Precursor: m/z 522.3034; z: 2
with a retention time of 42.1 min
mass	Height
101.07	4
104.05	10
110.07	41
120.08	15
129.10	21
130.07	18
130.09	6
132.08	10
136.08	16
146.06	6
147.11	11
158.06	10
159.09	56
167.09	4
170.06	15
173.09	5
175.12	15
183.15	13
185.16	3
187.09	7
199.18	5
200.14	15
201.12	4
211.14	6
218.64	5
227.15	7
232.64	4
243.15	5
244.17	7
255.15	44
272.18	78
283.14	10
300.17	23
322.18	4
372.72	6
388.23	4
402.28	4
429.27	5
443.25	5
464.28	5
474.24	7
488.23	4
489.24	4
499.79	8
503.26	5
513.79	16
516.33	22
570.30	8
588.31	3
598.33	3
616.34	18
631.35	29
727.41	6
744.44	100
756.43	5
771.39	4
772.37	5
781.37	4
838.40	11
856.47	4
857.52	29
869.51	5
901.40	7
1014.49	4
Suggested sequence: WLLDNVRK
Confidence in the match: 99%
Runners-up: none
Intensity explained: 49%; Bonds covered: 6 of 7
Ion assignments: y1 at 147.11 | y3 at 402.28 | y4 at 516.33 | y5 at 631.35 | y6 at 744.44 | y6^2 at 372.72 | y7 at 857.52 | y7^2 at 429.27 | b2 at 300.17 | y1-H2O at 129.10 | y1-NH3 at 130.09 | y6-NH3 at 727.41 | a2 at 272.18 | precursor-NH3^2 at 513.79 | imm W at 159.09

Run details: organism=Homo sapiens. Conditions of this sample: material: ejaculated spermatozoa. For digestion, trypsin was used. For these spectra the fragmentation method was HCD.